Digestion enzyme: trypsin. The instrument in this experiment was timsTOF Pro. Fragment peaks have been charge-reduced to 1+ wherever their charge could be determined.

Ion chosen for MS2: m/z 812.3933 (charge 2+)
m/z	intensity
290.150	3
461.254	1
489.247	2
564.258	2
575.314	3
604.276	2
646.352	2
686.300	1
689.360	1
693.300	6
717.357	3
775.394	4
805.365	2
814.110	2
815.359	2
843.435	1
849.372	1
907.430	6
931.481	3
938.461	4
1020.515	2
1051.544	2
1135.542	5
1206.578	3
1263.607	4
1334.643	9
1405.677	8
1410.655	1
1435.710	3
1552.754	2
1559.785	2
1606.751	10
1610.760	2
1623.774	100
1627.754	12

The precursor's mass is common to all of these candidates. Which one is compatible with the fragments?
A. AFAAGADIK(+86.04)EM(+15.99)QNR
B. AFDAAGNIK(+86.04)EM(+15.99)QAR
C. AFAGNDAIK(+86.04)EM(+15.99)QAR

Choice A, AFAAGADIK(+86.04)EM(+15.99)QNR.

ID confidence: 90%
Fragment assignments: 564.258 [y(4)], 693.300 [y(5)], 907.430 [y(6)], 1020.515 [y(7)], 1135.542 [y(8)], 1206.578 [y(9)], 1263.607 [y(10)], 1334.643 [y(11)], 1405.677 [y(12)], 1552.754 [y(13)], 290.150 [b(3)], 489.247 [b(6)], 604.276 [b(7)], 717.357 [b(8)], 931.481 [b(9)], 843.435 [y(6)-CH4SO], 461.254 [a(6)], 689.360 [a(8)], 1623.774 [precursor]